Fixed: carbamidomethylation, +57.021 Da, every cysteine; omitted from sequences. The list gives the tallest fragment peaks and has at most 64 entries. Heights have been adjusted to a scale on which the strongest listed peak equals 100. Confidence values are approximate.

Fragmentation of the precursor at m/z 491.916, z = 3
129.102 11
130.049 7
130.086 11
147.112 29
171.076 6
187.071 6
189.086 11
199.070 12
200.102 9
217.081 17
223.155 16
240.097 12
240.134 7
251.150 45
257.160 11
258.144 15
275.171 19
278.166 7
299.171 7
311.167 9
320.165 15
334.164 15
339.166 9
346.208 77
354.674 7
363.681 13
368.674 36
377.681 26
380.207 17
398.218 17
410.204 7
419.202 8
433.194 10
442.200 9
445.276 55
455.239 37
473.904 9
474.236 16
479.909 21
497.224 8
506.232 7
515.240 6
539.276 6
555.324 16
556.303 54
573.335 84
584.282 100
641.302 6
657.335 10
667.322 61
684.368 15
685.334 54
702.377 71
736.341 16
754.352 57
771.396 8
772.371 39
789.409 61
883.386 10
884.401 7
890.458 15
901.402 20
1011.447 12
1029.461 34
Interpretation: HLFGETSEQVAQK (prob. 99%)
Molecular formula: C64H100N18O22 | Backbone bonds with an ion: 11 of 12 | Taxon: Ferrimicrobium acidiphilum | Neutral mass: 1472.726 Da | Order taken from the database: H1-L2
Fragment ions: 147.112 y1; 275.171 y2; 346.208 y3; 445.276 y4; 573.335 y5; 702.377 y6; 789.409 y7; 890.458 y8; 251.150 b2; 398.218 b3; 455.239 b4; 584.282 b5; 685.334 b6; 901.402 b8; 1029.461 b9; 515.240 b9 2+; 129.102 y1-H2O; 130.086 y1-NH3; 257.160 y2-H2O; 258.144 y2-NH3; 556.303 y5-NH3; 684.368 y6-H2O; 771.396 y7-H2O; 380.207 b3-H2O; 667.322 b6-H2O; 334.164 b6-H2O 2+; 754.352 b7-H2O; 377.681 b7-H2O 2+; 883.386 b8-H2O; 442.200 b8-H2O 2+; 1011.447 b9-H2O; 506.232 b9-H2O 2+; 223.155 a2; 657.335 a6; 171.076 int. TS-H2O; 187.071 int. GE; 189.086 int. TS; 199.070 int. SE-H2O; 200.102 int. AQ; 217.081 int. SE; 299.171 int. QVA

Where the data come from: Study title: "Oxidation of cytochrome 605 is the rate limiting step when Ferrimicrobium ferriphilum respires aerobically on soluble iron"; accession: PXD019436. The sample derives from Ferrimicrobium acidiphilum DSM 19497. The sample: strain: DSM 19497; material: cells. Protease for the digest: trypsin. Measured on Orbitrap Fusion (HCD).